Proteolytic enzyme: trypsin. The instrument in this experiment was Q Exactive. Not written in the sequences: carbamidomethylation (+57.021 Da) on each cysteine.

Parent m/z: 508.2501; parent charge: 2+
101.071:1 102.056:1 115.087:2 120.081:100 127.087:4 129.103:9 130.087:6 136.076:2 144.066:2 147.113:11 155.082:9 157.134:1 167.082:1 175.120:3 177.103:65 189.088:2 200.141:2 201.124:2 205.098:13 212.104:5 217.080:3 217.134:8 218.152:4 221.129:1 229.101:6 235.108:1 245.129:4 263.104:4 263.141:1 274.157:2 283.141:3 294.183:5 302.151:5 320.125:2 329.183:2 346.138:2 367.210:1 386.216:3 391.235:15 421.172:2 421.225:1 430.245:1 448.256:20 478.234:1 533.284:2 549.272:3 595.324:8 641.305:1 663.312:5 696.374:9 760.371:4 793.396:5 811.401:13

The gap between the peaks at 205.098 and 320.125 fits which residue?
Gap: 115.027 | Match: aspartate (D) | Residue mass: 115.027

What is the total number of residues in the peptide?
A total of 9 residues.

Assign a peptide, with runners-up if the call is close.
{"GFDTFGPFK": "very high"}

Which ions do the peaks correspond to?
y1 = 147.113 | y2 = 294.183 | y3 = 391.235 | y4 = 448.256 | y5 = 595.324 | y6 = 696.374 | y7 = 811.401 | b2 = 205.098 | b3 = 320.125 | b4 = 421.172 | y1-H2O = 129.103 | y1-NH3 = 130.087 | y4-H2O = 430.245 | y7-H2O = 793.396 | a2 = 177.103 | int(GP-CO) = 127.087 | int(GP) = 155.082 | int(DT-CO) = 189.088 | int(DT) = 217.080 | int(PF-CO) = 217.134 | int(FD-CO) = 235.108 | int(PF) = 245.129 | int(FD) = 263.104 | int(FGP) = 302.151 | immonium F = 120.081

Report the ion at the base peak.
The peak at m/z 120.081 is the ion immonium F, which here means the immonium ion of phenylalanine.

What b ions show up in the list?
b2, b3 and b4.

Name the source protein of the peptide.
Flavodoxin domain-containing protein (HMPREF9195_00870, A0AA87NSW8, Treponema medium), residues 114 to 122.